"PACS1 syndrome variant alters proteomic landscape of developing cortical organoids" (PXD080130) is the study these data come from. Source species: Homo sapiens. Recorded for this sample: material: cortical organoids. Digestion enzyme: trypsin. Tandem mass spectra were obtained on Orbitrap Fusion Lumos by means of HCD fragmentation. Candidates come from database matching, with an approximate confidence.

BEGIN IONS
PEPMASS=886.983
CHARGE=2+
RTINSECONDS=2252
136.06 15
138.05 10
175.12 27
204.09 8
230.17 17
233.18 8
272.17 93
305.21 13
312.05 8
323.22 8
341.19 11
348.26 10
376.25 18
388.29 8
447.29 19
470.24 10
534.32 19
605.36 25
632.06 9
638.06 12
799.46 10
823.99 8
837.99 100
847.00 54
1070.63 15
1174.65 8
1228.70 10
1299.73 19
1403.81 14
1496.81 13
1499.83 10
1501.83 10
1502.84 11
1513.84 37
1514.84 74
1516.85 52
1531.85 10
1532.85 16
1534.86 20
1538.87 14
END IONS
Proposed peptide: (+304.21)-AASAPAK(+304.21)ES(+79.97)PR - secure
PTMs: a TMTpro tag on the N-terminus, a TMTpro tag on K7 and phosphorylation on S9 | Chemical formula: C61[13C]14H128N17[15N]4O25P | Matched intensity: 47% | Source protein: Treacle protein (TCOF1, Q13428) | Species: Homo sapiens
Fragment matches: y1+ 175.12 | y2+ 272.17 | b1+ 376.25 | b2+ 447.29 | b3+ 534.32 | b4+ 605.36 | y3-H3PO4+ 341.19 | y4-H3PO4+ 470.24 | y7-H3PO4+ 1070.63 | y9-H3PO4+ 1228.70 | y10-H3PO4+ 1299.73 | b9-H3PO4+ 1403.81 | a1+ 348.26 | p-H3PO4++ 837.99 | whole tag 305.21